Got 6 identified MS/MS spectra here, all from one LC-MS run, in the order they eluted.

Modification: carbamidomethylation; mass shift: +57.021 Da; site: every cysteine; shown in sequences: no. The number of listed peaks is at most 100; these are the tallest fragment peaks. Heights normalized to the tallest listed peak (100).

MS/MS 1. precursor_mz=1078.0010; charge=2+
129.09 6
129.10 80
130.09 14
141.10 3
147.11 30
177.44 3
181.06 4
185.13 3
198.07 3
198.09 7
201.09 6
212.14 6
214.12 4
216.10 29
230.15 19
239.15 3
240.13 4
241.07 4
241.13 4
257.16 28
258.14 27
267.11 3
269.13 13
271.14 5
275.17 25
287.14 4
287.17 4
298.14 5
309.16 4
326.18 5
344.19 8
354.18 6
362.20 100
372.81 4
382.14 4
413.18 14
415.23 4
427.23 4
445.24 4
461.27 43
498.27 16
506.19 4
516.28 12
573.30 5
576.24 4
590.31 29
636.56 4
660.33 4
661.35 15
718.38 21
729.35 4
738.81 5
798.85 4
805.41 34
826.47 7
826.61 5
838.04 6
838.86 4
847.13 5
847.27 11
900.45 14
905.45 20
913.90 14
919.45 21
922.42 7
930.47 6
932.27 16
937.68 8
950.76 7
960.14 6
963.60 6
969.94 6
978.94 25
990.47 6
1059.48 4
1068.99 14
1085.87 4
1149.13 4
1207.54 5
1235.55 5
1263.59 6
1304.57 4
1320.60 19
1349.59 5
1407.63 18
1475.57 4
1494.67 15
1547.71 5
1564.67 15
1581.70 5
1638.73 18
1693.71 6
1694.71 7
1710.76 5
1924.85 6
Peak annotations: 129.10 (y1-18); 130.09 (y1-17); 147.11 (y1); 198.09 (internal SQ-18); 201.09 (internal AE); 212.14 (b2-18); 216.10 (internal SQ); 230.15 (b2); 257.16 (y2-18); 258.14 (y2-17); 275.17 (y2); 287.14 (internal GGTA); 287.17 (b3); 326.18 (b4-18); 344.19 (b4); 362.20 (y3); 427.23 (b5-18); 445.24 (b5); 461.27 (y4); 498.27 (b6-18); 516.28 (b6); 573.30 (b7); 590.31 (y5); 660.33 (b8); 661.35 (y6); 718.38 (y7); 729.35 (b9-18); 738.81 (b18-17^2); 805.41 (y8); 838.86 (b20-17^2); 919.45 (y9); 990.47 (y10); 1059.48 (b13-18); 1068.99 (parent-17^2); 1235.55 (b15); 1263.59 (y13); 1320.60 (y14); 1349.59 (b16); 1407.63 (y15); 1494.67 (y16); 1564.67 (b19); 1581.70 (y17); 1638.73 (y18); 1693.71 (b20); 1694.71 (b20+i); 1924.85 (y22)
Assignment: TKGGTAGSSSGGESANSGAEVSQK isolated at M+1
Match confidence: confident, 99%
Monoisotopic mass: 2152.9832 Da; Backbone bonds with an ion: 20 of 23; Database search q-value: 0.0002

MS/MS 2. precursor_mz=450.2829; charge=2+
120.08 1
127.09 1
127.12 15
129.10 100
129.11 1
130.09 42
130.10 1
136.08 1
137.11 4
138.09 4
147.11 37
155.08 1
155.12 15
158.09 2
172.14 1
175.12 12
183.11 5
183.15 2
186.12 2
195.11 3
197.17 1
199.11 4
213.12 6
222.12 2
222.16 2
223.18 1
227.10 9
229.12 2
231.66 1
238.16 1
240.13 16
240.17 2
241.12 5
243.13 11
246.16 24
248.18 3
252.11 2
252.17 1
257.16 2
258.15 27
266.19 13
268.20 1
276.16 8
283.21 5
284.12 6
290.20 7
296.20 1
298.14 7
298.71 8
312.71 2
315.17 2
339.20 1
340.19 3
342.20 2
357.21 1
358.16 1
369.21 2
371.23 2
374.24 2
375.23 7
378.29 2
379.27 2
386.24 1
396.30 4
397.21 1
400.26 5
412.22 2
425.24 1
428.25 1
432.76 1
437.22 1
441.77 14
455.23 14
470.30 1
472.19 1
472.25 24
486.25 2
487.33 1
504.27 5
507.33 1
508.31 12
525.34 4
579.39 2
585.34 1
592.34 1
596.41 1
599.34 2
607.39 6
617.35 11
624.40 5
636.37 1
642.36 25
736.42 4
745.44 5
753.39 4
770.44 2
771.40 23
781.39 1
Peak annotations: 127.12 (a1); 129.10 (y1-18); 130.09 (y1-17); 147.11 (y1); 155.12 (b1); 258.15 (y2-18); 266.19 (b2-17); 276.16 (y2); 283.21 (b2); 312.71 (b5^2); 342.20 (internal IEV); 357.21 (y3-18); 358.16 (internal EVE); 371.23 (internal KIE); 375.23 (y3); 378.29 (b3-18); 379.27 (b3-17); 396.30 (b3); 441.77 (parent-17^2); 470.30 (internal KIEV); 486.25 (y4-18); 504.27 (y4); 507.33 (b4-18); 508.31 (b4-17); 525.34 (b4); 596.41 (a5); 599.34 (y5-18); 607.39 (b5-17); 617.35 (y5); 624.40 (b5); 736.42 (b6-17); 745.44 (y6)
Assignment: (+26.02)-KKIEVEK
Match confidence: fairly confident, 90%
Monoisotopic mass: 898.5488 Da; Backbone bonds with an ion: 6 of 6; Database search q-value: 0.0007

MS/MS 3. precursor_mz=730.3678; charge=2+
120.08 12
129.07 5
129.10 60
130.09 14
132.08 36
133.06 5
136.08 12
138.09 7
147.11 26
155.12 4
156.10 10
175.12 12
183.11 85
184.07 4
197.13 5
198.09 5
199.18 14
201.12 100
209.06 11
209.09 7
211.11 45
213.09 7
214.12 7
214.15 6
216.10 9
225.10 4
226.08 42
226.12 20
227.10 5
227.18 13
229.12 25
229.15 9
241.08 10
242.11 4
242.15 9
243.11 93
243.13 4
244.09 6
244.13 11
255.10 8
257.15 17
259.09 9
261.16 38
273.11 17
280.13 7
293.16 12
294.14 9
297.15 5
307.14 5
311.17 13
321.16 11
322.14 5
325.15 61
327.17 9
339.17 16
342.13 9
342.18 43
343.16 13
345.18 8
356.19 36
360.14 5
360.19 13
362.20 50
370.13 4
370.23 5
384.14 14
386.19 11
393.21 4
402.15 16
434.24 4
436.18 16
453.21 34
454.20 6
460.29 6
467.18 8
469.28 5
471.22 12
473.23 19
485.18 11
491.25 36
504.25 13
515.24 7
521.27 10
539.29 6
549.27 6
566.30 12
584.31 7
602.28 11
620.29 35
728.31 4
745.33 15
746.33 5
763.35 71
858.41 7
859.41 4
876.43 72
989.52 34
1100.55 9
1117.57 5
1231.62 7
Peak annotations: 129.10 (y1-18); 130.09 (y1-17); 147.11 (y1); 198.09 (internal TN-18); 199.18 (internal LI-28); 201.12 (a2); 211.11 (b2-18); 214.12 (internal VN); 214.15 (internal QL-28); 216.10 (internal TN); 227.18 (internal LI); 229.12 (b2); 229.15 (internal IE(+14.02)-28); 241.08 (internal EE-18); 242.15 (internal QL); 243.11 (internal NQ); 244.13 (y2-17); 255.10 (internal E(+14.02)E-18); 257.15 (internal IE(+14.02)); 259.09 (internal EE); 261.16 (y2); 273.11 (internal E(+14.02)E); 325.15 (b3-18); 342.13 (internal EET-18); 342.18 (internal VNQ); 343.16 (b3); 345.18 (y3-17); 356.19 (internal NQL); 360.14 (internal EET); 362.20 (y3); 370.23 (internal LIE(+14.02)); 384.14 (internal E(+14.02)EE-18); 386.19 (internal IE(+14.02)E); 402.15 (internal E(+14.02)EE); 453.21 (b4-18); 469.28 (internal NQLI); 471.22 (b4); 473.23 (y4-18); 491.25 (y4); 515.24 (internal IE(+14.02)EE); 566.30 (b5-18); 584.31 (b5); 602.28 (y5-18); 620.29 (y5); 745.33 (y6-18); 746.33 (y6-17); 763.35 (y6); 858.41 (y7-18); 859.41 (y7-17); 876.43 (y7); 989.52 (y8); 1100.55 (y9-17); 1117.57 (y9); 1231.62 (y10)
Assignment: EVNQLIE(+14.02)EETNK
Match confidence: fairly confident, 90%
Monoisotopic mass: 1458.7202 Da; Backbone bonds with an ion: 10 of 11; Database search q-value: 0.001

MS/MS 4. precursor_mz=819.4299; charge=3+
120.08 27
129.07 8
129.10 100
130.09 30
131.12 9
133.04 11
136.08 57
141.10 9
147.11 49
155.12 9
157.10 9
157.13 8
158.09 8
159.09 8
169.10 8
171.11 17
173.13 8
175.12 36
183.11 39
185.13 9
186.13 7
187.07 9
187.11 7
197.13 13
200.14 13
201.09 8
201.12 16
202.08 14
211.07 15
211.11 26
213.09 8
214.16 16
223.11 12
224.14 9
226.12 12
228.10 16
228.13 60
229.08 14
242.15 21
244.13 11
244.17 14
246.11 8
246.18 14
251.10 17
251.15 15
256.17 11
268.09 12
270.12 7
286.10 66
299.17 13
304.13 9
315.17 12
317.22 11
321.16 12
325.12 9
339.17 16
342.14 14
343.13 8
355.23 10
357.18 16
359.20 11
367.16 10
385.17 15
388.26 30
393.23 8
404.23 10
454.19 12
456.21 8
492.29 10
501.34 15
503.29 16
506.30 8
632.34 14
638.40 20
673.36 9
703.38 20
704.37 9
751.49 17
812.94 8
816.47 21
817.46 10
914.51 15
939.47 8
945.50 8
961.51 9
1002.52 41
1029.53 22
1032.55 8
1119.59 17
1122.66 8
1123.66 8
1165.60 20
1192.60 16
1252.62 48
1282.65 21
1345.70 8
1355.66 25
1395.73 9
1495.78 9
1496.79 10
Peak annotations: 129.10 (y1-18); 130.09 (y1-17); 147.11 (y1); 200.14 (a2); 211.11 (b2-17); 228.10 (internal SSA-18); 228.13 (b2); 242.15 (internal AAV); 246.11 (internal SSA); 246.18 (y2); 256.17 (internal IAA); 299.17 (internal AIN); 315.17 (b3); 317.22 (y3); 355.23 (internal IAAV); 385.17 (b4-17); 388.26 (y4); 393.23 (internal HIAA); 456.21 (b5-17); 501.34 (y5); 638.40 (y6); 751.49 (y7); 1122.66 (y11); 1123.66 (y11+i); 1495.78 (y14); 1496.79 (y14+i)
Assignment: LNSSAINMKDEEGNSLLHIAAVK isolated at M+2
Match confidence: confident, 98%
Monoisotopic mass: 2453.2584 Da; Backbone bonds with an ion: 11 of 22; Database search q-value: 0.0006

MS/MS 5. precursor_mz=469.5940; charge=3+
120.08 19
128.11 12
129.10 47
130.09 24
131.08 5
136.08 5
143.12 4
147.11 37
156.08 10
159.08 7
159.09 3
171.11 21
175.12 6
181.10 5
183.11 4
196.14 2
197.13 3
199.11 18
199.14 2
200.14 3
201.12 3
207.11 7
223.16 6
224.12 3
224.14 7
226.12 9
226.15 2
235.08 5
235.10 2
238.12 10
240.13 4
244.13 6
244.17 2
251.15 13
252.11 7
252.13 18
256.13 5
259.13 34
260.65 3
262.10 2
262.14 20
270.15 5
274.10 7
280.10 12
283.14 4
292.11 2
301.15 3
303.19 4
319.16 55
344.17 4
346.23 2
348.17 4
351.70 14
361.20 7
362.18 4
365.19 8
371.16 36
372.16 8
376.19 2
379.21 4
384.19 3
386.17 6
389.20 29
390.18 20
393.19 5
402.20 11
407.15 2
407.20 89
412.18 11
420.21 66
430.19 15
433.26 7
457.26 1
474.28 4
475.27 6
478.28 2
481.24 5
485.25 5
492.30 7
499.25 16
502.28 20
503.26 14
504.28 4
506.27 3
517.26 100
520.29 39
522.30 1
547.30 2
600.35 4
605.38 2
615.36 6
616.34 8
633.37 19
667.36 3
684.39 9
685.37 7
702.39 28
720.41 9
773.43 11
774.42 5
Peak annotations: 128.11 (a1); 129.10 (y1-18); 130.09 (y1-17); 131.08 (internal SA-28); 143.12 (internal AV-28); 147.11 (y1); 159.08 (internal SA); 171.11 (internal AV); 181.10 (internal PT-18); 183.11 (internal LS-18); 197.13 (internal VP); 199.11 (internal PT); 201.12 (internal LS); 223.16 (internal HL-28); 224.12 (internal NH-28); 238.12 (internal PTG-18); 244.13 (y2-18); 251.15 (internal HL); 252.11 (internal NH); 252.13 (b2-18); 256.13 (internal PTG); 259.13 (y5^2); 260.65 (b4^2); 262.14 (y2); 270.15 (b2); 274.10 (internal TGD); 301.15 (y3-18); 319.16 (y3); 351.70 (b6-18^2); 365.19 (internal NHL); 371.16 (internal PTGD); 379.21 (a3); 390.18 (b3-17); 402.20 (y4-18); 407.20 (b3); 420.21 (y4); 478.28 (internal NHLL); 499.25 (y5-18); 502.28 (b4-18); 503.26 (b4-17); 517.26 (y5); 520.29 (b4); 605.38 (a5); 615.36 (b5-18); 633.37 (b5); 702.39 (b6-18); 720.41 (b6); 773.43 (b7-18); 774.42 (b7-17)
Assignment: (+42.01)-LNHLLSAVPTGDK
Match confidence: fairly confident, 85%
Monoisotopic mass: 1405.7565 Da; Backbone bonds with an ion: 10 of 12; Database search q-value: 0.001

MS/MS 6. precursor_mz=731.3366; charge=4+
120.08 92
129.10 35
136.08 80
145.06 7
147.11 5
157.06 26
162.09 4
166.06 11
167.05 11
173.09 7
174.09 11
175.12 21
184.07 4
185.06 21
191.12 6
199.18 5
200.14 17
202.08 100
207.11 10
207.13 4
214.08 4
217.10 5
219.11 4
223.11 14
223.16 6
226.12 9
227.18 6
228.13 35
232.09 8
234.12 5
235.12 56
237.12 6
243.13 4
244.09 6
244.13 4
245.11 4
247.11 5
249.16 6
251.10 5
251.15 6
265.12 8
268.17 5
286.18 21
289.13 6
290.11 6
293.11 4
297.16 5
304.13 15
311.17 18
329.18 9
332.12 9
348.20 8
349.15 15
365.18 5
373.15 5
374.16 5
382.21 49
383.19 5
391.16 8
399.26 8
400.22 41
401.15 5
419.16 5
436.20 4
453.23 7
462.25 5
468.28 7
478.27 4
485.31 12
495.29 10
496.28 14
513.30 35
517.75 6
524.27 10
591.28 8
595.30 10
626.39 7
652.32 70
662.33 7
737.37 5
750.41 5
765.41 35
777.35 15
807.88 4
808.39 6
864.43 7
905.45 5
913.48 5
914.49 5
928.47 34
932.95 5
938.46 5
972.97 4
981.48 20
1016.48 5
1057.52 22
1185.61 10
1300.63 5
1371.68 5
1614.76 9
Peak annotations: 120.08 (immonium F); 136.08 (immonium Y); 145.06 (internal SG); 174.09 (a2); 175.12 (y1); 184.07 (b2-18); 185.06 (b2-17); 191.12 (internal AF-28); 200.14 (internal IN-28); 202.08 (b2); 214.08 (internal SGS-18); 219.11 (internal AF); 223.11 (internal SY-28); 223.16 (internal HI-28); 228.13 (internal IN); 232.09 (internal SGS); 235.12 (internal PH); 237.12 (internal YT-28); 244.09 (internal NE); 244.13 (internal DK); 247.11 (internal YT-18); 251.10 (internal SY); 251.15 (internal HI); 265.12 (internal YT); 289.13 (y2-17); 293.11 (internal EY); 332.12 (b3-17); 348.20 (internal PHI); 349.15 (b3); 419.16 (b4-17); 453.23 (y3); 462.25 (internal PHIN); 524.27 (y4); 595.30 (y5); 652.32 (y6); 662.33 (internal PHINEA); 765.41 (y7); 807.88 (y14^2); 808.39 (y14^2+i); 864.43 (y15^2); 928.47 (y8); 932.95 (y16^2); 972.97 (y17-17^2); 981.48 (y17^2); 1057.52 (y9); 1185.61 (y10); 1300.63 (y11); 1371.68 (y12); 1614.76 (y14)
Assignment: SNFSGSYTDPHINEADKEYLGAAFMR isolated at M+2
Match confidence: confident, 99%
Monoisotopic mass: 2919.3134 Da; Backbone bonds with an ion: 17 of 25; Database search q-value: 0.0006

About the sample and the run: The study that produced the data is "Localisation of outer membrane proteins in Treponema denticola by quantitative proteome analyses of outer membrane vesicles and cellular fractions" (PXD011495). Material from Treponema denticola ATCC 35405 was analysed. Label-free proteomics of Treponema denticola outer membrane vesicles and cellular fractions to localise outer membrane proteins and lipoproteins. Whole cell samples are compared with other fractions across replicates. Sample details: strain: ATCC 35405. The proteins had been digested by trypsin. The instrument in this experiment was Q Exactive; ions were fragmented by HCD.